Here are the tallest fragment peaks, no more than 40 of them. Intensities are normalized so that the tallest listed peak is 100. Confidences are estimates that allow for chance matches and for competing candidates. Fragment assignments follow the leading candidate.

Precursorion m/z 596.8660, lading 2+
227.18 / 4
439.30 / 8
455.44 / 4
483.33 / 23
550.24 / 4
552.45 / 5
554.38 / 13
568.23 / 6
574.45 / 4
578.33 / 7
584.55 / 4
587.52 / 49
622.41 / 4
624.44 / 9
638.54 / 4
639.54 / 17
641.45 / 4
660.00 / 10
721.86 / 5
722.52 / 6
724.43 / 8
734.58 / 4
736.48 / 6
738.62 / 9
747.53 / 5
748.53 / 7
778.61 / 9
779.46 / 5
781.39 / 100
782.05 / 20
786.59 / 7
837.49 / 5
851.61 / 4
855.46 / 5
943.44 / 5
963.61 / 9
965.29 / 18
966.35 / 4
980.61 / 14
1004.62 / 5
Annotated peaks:
y4 439.30
b4 455.44
y5 552.45
b5 554.38
prec-H2O++ 587.52
y6-NH3 622.41
y6 639.54
b6 641.45
b7-H2O 736.48
y7 738.62
b8-H2O 837.49
y8 851.61
b8 855.46
y9-NH3 963.61
y9 980.61
Match: VLELVSITANK[Label:13C(6)]
Confidence in the match: confident
PTMs: a heavy SILAC label on K11
Molecular formula: C47[13C]6H95N13O17
Precursor mass error: +0.4 ppm
Intensity explained: 36%
Backbone bonds with an ion: 7 of 10
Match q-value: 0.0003
Protein match: Serine hydroxymethyltransferase, mitochondrial (Shmt2, Q9CZN7)
Species: Mus musculus
Observed mass: 1191.717 Da

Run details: The sample was sourced from Mus musculus. Recorded for this sample: strain: TtT/GF; material: cultured cells; silac mix: vehicle (light) and TGFβ (heavy); fraction: fraction 10. Protease used: trypsin. The mass spectrometer used for acquisition was LTQ Orbitrap. Fragment m/z values are accurate only to about 0.5.